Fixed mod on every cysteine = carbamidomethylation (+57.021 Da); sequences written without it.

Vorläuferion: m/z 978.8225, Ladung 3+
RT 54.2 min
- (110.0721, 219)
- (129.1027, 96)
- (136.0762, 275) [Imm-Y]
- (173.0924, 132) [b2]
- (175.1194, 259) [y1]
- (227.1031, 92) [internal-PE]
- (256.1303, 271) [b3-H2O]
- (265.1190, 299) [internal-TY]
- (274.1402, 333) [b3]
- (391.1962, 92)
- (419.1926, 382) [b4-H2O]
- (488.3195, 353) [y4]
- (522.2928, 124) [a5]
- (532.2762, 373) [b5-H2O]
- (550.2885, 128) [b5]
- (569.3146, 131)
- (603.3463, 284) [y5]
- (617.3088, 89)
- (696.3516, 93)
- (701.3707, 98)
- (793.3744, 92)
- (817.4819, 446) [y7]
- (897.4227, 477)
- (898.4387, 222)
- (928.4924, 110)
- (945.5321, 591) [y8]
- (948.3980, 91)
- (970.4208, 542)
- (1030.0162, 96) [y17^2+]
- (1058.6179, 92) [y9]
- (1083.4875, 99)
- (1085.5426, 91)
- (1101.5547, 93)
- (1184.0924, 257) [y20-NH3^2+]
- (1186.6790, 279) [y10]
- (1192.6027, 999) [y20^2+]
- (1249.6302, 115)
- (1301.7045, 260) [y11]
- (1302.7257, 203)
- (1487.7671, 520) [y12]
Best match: TATYLPEVAKEQDWDQIQTIDSLLR picked at isotope +1 (good)
Elemental formula: C130H205N33O44; Calculated mass: 2932.4818 Da; Backbone bonds with an ion: 13 of 24; Measured neutral mass: 2933.446 Da (M+1 peak)

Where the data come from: The analysed material came from Homo sapiens. The sample was digested using trypsin. Precursors were fragmented using HCD.